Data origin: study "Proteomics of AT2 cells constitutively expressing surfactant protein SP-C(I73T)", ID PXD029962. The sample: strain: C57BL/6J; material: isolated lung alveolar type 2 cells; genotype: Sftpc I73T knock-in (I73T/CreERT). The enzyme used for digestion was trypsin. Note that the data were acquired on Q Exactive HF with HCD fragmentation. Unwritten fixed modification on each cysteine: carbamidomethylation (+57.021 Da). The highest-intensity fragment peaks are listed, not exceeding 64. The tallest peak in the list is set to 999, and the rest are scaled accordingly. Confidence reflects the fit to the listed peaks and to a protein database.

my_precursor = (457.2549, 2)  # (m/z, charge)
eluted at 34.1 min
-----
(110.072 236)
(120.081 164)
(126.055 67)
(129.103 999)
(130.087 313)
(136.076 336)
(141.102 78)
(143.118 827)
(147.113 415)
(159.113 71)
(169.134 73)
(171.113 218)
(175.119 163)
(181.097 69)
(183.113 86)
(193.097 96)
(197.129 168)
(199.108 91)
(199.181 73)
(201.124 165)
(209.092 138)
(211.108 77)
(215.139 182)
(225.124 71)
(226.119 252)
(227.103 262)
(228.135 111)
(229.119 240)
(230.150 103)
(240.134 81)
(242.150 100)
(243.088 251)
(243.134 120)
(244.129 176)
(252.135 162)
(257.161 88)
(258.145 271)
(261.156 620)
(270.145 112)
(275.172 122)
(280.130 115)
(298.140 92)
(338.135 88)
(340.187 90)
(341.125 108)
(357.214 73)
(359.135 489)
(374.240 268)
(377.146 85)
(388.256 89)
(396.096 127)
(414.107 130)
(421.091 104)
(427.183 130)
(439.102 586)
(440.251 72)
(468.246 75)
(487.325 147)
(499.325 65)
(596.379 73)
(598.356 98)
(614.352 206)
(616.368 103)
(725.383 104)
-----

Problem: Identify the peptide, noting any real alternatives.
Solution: GLEPEIQK, 99%

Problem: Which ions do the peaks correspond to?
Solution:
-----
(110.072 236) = unknown
(120.081 164) = unknown
(126.055 67) = unknown
(129.103 999) = y1-H2O
(130.087 313) = y1-NH3
(136.076 336) = unknown
(141.102 78) = unknown
(143.118 827) = a2
(147.113 415) = y1
(159.113 71) = unknown
(169.134 73) = unknown
(171.113 218) = b2
(175.119 163) = unknown
(181.097 69) = unknown
(183.113 86) = unknown
(193.097 96) = unknown
(197.129 168) = unknown
(199.108 91) = unknown
(199.181 73) = unknown
(201.124 165) = unknown
(209.092 138) = unknown
(211.108 77) = unknown
(215.139 182) = unknown
(225.124 71) = unknown
(226.119 252) = unknown
(227.103 262) = unknown
(228.135 111) = unknown
(229.119 240) = unknown
(230.150 103) = unknown
(240.134 81) = unknown
(242.150 100) = unknown
(243.088 251) = unknown
(243.134 120) = unknown
(244.129 176) = unknown
(252.135 162) = unknown
(257.161 88) = y2-H2O
(258.145 271) = y2-NH3
(261.156 620) = unknown
(270.145 112) = unknown
(275.172 122) = y2
(280.130 115) = unknown
(298.140 92) = unknown
(338.135 88) = unknown
(340.187 90) = internal LEP
(341.125 108) = unknown
(357.214 73) = unknown
(359.135 489) = unknown
(374.240 268) = unknown
(377.146 85) = unknown
(388.256 89) = y3
(396.096 127) = unknown
(414.107 130) = unknown
(421.091 104) = unknown
(427.183 130) = unknown
(439.102 586) = unknown
(440.251 72) = unknown
(468.246 75) = internal PEIQ
(487.325 147) = unknown
(499.325 65) = unknown
(596.379 73) = unknown
(598.356 98) = unknown
(614.352 206) = y5
(616.368 103) = unknown
(725.383 104) = y6-H2O
-----

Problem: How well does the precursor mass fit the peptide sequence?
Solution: m/z (calc) = 457.2531; error = +3.9 ppm.

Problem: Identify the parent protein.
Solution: Centrosomal protein of 131 kDa (Cep131, Q62036), residues 687 to 694.

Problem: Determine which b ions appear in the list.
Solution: b2.